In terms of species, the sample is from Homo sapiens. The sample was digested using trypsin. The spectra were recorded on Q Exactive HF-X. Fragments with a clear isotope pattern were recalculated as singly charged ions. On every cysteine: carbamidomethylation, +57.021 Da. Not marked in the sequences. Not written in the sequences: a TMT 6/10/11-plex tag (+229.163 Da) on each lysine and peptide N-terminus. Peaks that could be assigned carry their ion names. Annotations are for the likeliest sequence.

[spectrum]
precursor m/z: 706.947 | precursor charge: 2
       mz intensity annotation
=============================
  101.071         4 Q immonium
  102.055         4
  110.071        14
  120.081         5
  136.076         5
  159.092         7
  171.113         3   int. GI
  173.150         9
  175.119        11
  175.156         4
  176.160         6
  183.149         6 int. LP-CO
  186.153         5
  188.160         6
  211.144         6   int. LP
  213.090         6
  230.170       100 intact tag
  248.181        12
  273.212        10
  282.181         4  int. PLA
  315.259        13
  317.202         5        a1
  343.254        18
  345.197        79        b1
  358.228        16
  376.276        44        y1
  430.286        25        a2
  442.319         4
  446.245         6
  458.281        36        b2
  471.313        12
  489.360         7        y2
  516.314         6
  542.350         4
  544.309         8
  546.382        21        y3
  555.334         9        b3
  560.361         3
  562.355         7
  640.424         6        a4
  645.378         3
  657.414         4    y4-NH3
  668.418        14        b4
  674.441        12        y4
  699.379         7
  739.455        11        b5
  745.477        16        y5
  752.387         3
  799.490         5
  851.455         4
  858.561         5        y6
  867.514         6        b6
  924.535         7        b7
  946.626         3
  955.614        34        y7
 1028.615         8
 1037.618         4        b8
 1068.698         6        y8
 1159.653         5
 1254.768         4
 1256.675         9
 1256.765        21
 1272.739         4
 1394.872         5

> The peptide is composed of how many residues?
9 residues in total.

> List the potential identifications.
- DLPLAQGIK (prob. 99%)

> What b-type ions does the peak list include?
b1, b2, b3, b4, b5, b6, b7 and b8.

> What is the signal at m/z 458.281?
At m/z 458.281 the ion is b2, which denotes the first 2 residues (DL), charge 1+.

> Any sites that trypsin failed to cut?
No missed cleavages.

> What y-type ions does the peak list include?
y1, y2, y3, y4, y5, y6, y7 and y8.